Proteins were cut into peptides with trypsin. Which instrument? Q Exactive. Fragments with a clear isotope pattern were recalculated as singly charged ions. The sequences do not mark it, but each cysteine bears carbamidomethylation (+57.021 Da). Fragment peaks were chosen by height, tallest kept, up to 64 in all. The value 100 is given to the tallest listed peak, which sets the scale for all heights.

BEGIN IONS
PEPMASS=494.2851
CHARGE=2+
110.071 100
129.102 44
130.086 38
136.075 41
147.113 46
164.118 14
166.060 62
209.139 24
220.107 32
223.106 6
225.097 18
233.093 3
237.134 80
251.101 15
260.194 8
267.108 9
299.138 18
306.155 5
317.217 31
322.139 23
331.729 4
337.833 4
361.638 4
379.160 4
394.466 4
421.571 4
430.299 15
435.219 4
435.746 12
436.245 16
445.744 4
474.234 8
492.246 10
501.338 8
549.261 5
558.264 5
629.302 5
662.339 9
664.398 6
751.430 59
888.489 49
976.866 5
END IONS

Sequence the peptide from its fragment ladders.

The precursor, m/z 494.2851 with charge state 2+, has neutral mass 986.556 Da.

Starting from water plus a proton (19.018), the y series reads from the C-terminus:
y1 147.113: +128.095 = K
y2 260.194: +113.081 = L/I
y3 317.217: +57.023 = G
y4 430.299: +113.082 = L/I
y5 501.338: +71.039 = A
y6 664.398: +163.060 = Y
y7 751.430: +87.032 = S
y8 888.489: +137.059 = H
Intact peptide (MH+) less the final y ion: 99.07 = V

Reading the b ions from the N-terminus, with a proton (1.007) as the start:
b2 237.134: +236.127 = tentatively H + V, order unknown
b? 558.264: +321.130 = residues left unassigned

The match is VHSYAIGLK (calculated mass 986.555 Da). Caveat: nothing in these steps tells L from I.

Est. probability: 0.99
Peak assignments:
147.113  y1
260.194  y2
317.217  y3
430.299  y4
501.338  y5
664.398  y6
751.430  y7
888.489  y8
237.134  b2
558.264  b5
129.102  y1-H2O
130.086  y1-NH3
435.746  y8-H2O²⁺
306.155  b3-H2O
209.139  a2
223.106  int SY-CO
225.097  int HS
233.093  int SY-H2O
251.101  int SY
322.139  int SYA
435.219  int SYAI
110.071  immonium H
136.075  immonium Y